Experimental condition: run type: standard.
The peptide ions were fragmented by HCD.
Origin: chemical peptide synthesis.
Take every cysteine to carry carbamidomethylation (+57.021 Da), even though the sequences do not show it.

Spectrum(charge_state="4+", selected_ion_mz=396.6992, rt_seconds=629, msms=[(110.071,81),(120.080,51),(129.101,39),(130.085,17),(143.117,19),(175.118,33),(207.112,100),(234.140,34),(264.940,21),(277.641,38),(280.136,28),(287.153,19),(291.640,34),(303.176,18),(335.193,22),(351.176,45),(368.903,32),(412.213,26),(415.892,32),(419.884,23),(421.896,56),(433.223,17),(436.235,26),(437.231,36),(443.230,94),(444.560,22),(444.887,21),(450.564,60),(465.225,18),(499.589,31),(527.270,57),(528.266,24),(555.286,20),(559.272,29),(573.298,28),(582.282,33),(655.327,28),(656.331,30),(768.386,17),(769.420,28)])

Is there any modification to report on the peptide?
No.

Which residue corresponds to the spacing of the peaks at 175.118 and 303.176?
The separation is 128.058, consistent with glutamine (Q) at residue mass 128.059.

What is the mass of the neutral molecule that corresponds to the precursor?
Multiplying (m/z − 1.00728) by 4 gives a neutral mass of 1582.768 Da.

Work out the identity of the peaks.
175.12 y_1+
303.18 y_2+
527.27 y_4+
655.33 y_5+
450.56 y_11+++
499.59 y_12+++
465.23 b_8++
207.11 a_2+
110.07 immonium H
120.08 immonium F

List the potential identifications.
SFSRNSHLQSHQR (very strong)

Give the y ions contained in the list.
y1, y2, y4, y5, y11 and y12.

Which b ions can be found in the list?
b8.

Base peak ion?
Assignment for m/z 207.112: a_2+, i.e. the first 2 residues (SF), charge 1+, minus CO.

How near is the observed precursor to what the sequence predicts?
theoretical_mz=396.7001; error=-2.3 ppm.